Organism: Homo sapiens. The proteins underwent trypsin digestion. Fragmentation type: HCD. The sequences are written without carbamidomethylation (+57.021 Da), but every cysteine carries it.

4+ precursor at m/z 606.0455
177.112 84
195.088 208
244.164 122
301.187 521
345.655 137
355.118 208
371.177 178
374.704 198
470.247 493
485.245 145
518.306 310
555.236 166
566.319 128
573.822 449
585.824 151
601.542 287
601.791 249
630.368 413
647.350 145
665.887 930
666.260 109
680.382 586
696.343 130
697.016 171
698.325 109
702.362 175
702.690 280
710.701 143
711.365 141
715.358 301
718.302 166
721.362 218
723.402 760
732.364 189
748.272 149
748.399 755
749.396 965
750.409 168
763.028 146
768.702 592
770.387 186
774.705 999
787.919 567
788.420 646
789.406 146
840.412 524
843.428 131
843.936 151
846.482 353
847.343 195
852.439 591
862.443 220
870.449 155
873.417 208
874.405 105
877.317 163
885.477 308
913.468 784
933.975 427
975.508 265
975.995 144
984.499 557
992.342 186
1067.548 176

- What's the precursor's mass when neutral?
  2420.153 Da, calculated as (m/z − 1.00728) × 4.

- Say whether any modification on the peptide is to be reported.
  Negative.

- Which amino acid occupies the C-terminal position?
  Lysine (K)

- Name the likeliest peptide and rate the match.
  VCGHTYEEDAIVRMIESRQK (99%)

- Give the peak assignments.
  195.09: int. GH, 355.12: int. CGH, 518.31: y4, 555.24: b5, 573.82: y9(2+), 601.54: p-18(4+), 601.79: p-17(4+), 630.37: y10(2+), 647.35: y5, 665.89: y11(2+), 702.36: y17(3+), 702.69: y17(3+) isotope, 718.30: b6, 721.36: y18(3+), 723.40: y12(2+), 774.71: y19(3+), 787.92: y13(2+), 788.42: y13(2+) isotope, 843.94: y14-17(2+), 847.34: b7, 852.44: y14(2+), 933.98: y15(2+), 976.00: y16-17(2+), 984.50: y16(2+)

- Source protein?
  E3 SUMO-protein ligase NSE2 (NSMCE2, Q96MF7), residues 184 to 203.

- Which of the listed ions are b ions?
  b5, b6 and b7.

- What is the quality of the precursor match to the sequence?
  The theoretical m/z is 606.0467, which gives an error of -2.0 ppm.

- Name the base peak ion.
  The ion at m/z 774.705 is y19(3+), corresponding to the last 19 residues (CGHTYEEDAIVRMIESRQK), charge 3+.